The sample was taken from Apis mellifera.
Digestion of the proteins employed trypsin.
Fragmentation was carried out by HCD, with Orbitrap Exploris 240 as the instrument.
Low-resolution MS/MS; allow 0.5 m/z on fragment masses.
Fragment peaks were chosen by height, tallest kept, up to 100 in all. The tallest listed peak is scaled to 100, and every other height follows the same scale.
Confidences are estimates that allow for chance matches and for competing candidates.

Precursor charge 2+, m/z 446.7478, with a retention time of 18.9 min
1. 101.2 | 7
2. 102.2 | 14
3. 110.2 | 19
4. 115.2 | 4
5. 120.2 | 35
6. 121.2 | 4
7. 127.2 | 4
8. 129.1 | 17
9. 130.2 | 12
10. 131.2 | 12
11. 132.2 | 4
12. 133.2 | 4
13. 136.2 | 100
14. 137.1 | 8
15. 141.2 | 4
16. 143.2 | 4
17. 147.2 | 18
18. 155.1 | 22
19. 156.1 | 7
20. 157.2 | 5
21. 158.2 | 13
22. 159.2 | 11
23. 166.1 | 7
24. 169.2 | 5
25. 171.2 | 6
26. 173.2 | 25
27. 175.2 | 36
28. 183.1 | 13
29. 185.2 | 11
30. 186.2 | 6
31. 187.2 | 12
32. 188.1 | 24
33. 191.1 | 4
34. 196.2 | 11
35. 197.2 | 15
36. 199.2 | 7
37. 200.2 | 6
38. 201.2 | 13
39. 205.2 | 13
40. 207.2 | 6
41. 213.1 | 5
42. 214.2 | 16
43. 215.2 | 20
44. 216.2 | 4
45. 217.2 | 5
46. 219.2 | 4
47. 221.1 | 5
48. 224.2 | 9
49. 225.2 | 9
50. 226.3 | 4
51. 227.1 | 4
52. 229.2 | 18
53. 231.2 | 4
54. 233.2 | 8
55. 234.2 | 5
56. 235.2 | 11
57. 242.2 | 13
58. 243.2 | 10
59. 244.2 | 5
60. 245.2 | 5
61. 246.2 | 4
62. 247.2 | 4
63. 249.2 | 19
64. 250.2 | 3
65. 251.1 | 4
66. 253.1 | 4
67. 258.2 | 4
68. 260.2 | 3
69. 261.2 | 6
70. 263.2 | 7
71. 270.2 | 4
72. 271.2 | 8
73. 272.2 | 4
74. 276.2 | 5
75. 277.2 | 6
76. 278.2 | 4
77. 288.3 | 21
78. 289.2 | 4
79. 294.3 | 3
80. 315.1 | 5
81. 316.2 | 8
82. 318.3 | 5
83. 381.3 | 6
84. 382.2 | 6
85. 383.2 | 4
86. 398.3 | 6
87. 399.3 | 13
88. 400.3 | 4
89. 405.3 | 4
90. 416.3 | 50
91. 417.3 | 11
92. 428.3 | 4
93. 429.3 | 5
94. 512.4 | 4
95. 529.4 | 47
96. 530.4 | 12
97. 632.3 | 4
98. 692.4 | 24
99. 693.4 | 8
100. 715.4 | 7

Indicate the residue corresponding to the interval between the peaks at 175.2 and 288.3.
The peaks are 113.1 apart, matching leucine or isoleucine (L/I) with residue mass 113.1.

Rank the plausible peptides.
EAYLQLR - 99%

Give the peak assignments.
[(102.2, "a1"), (136.2, "immonium Y"), (173.2, "a2"), (175.2, "y1"), (183.1, "b2-H2O"), (201.2, "b2"), (271.2, "y2-NH3"), (288.3, "y2"), (398.3, "y3-H2O"), (399.3, "y3-NH3"), (400.3, "y3-NH3 iso1"), (416.3, "y3"), (417.3, "y3 iso1"), (512.4, "y4-NH3"), (529.4, "y4"), (530.4, "y4 iso1"), (692.4, "y5"), (693.4, "y5 iso1")]

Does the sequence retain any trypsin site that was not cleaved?
None were missed.